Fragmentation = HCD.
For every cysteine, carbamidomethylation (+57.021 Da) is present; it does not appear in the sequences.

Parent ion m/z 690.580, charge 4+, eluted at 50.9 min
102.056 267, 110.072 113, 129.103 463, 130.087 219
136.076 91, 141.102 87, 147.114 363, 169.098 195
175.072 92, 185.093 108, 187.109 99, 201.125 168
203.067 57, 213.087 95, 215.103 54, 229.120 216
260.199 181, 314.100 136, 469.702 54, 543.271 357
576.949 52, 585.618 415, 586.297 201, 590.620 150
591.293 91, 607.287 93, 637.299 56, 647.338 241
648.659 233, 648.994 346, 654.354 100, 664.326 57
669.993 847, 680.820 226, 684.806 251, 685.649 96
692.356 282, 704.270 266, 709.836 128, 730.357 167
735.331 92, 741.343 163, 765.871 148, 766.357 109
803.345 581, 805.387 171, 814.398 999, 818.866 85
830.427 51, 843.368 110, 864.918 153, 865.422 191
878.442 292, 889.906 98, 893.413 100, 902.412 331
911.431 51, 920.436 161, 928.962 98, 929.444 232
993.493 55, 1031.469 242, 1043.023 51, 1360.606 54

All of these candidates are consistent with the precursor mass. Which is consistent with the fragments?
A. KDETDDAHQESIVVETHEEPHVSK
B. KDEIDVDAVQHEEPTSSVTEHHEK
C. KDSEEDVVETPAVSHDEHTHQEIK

Answer: C
Per candidate, the matched b and y ions number 2 for A, 1 for B and 17 for C.

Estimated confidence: secure
Peak assignments:
mz,ion
147.114,y1 +K
260.199,y2 +I
654.354,y5 +HQE
637.299,y10^2
1360.606,y11 +S
680.820,y11^2
730.357,y12^2 +V
765.871,y13^2 +A
814.398,y14^2 +P
543.271,y14^3
864.918,y15^2 +T
576.949,y15^3
929.444,y16^2 +E
704.270,b6
803.345,b7 +V
902.412,b8 +V
1031.469,b9 +E
129.103,y1-H2O
130.087,y1-NH3
805.387,y14-H2O^2
920.436,y16-H2O^2
735.331,b14-NH3^2
141.102,internal PA-CO
169.098,internal PA
175.072,internal DS-CO
187.109,internal VS
201.125,internal VE-CO
203.067,internal DS
215.103,internal DV
229.120,internal VE
607.287,internal PAVSHD
102.056,Imm-E
110.072,Imm-H
865.422,y15^2 isotope